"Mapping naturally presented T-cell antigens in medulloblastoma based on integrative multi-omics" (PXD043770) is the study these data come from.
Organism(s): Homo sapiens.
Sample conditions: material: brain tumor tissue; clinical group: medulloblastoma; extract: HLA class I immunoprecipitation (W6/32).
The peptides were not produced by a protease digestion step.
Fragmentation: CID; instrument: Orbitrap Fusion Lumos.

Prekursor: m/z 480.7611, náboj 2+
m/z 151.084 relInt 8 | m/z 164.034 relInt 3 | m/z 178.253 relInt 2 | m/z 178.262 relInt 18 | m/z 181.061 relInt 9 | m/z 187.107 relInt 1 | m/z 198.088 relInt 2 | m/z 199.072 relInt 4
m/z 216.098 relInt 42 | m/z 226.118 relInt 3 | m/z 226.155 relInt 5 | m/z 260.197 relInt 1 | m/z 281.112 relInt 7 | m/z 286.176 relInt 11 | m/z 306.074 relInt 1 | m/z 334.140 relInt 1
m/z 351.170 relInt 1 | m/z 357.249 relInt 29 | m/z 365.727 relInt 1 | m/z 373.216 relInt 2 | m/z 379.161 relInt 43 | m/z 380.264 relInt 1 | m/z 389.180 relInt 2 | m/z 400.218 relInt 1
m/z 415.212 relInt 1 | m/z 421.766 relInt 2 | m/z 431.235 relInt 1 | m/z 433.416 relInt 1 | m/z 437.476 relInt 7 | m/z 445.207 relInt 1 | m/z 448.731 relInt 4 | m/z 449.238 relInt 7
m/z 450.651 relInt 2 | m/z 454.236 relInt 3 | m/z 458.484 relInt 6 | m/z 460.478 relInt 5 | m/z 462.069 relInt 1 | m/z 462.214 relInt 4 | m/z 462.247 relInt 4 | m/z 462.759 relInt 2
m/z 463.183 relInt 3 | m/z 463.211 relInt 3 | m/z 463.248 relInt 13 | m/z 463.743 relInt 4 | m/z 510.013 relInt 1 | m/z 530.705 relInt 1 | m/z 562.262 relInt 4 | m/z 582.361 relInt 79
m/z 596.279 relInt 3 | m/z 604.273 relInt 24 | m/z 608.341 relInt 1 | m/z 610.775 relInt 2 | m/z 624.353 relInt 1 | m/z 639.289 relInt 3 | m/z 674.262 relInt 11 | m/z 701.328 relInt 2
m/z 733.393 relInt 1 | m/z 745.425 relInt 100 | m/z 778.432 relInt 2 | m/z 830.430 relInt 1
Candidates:
* SQYPQPKL, 0.98
PTMs: none
Elemental formula: C44H69N11O13
Theoretical neutral mass: 959.5076 Da
Intensity explained: 67%
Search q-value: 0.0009
Protein's organism: Homo sapiens
Observed mass: 959.508 Da
Interpreted peaks: 745.43 = y6, 582.36 = y5, 379.16 = b3, 216.10 = b2, 357.25 = y3, 604.27 = b5, 226.16 = internal PK, 199.07 = b2-NH3, 226.12 = internal PQ, 373.22 = y6++, 389.18 = internal QYP, 198.09 = b2-H2O, 701.33 = b6, 260.20 = y2, 415.21 = b7++, 351.17 = a3